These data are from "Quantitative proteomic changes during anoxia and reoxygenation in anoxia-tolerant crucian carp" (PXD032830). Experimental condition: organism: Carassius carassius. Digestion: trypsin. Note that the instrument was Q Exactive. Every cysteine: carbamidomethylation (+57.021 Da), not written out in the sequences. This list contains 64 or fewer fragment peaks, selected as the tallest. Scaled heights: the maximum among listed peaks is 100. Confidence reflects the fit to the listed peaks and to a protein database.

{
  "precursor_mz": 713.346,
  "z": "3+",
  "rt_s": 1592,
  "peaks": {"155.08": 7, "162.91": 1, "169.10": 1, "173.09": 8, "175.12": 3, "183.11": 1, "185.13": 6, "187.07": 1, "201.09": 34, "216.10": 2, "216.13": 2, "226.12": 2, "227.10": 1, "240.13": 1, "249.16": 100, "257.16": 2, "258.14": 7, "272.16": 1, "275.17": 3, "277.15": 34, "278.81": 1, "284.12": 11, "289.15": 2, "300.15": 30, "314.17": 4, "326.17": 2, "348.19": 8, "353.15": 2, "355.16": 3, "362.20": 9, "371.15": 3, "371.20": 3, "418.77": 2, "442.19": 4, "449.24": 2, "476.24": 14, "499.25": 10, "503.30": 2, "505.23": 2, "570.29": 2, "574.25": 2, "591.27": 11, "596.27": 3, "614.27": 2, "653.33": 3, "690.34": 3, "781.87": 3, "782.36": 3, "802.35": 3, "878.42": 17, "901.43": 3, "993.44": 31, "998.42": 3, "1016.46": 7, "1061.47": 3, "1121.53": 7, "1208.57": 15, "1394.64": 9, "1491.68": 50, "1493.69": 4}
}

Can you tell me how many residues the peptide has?
A total of 20 residues.

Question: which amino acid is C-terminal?
Lysine, i.e. K.

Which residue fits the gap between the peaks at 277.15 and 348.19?
The gap is 71.04, which matches alanine (A), residue mass 71.04.

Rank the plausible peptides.
YLAEVAPGESKN[Deamidated]STVDNSQK - very strong

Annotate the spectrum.
275.17 [y2], 362.20 [y3], 476.24 [y4], 591.27 [y5], 690.34 [y6], 878.42 [y8], 993.44 [y9], 1121.53 [y10], 1208.57 [y11], 1394.64 [y13], 1491.68 [y14], 781.87 [y15++], 277.15 [b2], 348.19 [b3], 257.16 [y2-H2O], 258.14 [y2-NH3], 173.09 [y3-NH3++], 574.25 [y5-NH3], 596.27 [y11-NH3++], 249.16 [a2], 155.08 [internal-PG], 169.10 [internal-AP], 185.13 [internal-LA], 187.07 [internal-GE], 201.09 [internal-AE], 216.10 [internal-SQ], 216.13 [internal-SK], 226.12 [internal-APG], 284.12 [internal-PGE], 300.15 [internal-AEV], 314.17 [internal-LAE], 355.16 [internal-APGE], 371.15 [internal-PGES], 371.20 [internal-AEVA], 499.25 [internal-PGESK], 614.27 [internal-PGESKN[Deamidated]]

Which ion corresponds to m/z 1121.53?
At m/z 1121.53: y10, corresponding to the last 10 residues (KNSTVDNSQK), charge 1+.

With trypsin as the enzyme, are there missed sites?
1 missed: after K11.

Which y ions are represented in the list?
y2, y3, y4, y5, y6, y8, y9, y10, y11, y13, y14 and y15.

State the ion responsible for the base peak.
The m/z 249.16 peak is a2, meaning the first 2 residues (YL), charge 1+, minus CO.